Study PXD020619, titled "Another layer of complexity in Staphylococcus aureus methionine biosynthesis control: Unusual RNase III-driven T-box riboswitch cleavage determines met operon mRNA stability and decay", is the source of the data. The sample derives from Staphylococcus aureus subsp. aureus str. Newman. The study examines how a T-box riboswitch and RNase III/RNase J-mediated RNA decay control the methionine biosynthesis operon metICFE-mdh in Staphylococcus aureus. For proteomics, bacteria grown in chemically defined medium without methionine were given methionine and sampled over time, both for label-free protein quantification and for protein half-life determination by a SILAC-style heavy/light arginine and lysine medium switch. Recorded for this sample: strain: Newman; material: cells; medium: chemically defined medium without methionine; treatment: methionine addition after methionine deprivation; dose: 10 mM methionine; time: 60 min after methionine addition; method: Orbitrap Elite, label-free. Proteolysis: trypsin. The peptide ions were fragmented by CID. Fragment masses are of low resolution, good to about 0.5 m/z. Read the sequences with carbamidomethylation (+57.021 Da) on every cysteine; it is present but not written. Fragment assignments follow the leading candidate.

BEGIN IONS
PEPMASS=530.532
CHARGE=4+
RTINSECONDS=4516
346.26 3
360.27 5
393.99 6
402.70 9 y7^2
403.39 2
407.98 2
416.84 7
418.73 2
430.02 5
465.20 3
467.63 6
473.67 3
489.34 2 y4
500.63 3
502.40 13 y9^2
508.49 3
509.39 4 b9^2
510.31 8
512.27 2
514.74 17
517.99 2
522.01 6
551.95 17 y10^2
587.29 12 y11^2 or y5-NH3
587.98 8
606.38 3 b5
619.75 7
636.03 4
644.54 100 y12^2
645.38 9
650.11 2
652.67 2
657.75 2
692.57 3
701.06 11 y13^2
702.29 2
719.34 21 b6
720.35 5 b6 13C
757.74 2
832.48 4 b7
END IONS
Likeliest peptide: M(ox)NKTDLINAVAEQADLTKK (99%)
PTMs: oxidation on M1
Formula: C89H155N25O32S
Explained intensity: 62%
Backbone bonds with an ion: 7 of 18
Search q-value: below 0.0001
Protein's organism: Staphylococcus aureus
Measured neutral mass: 2118.099 Da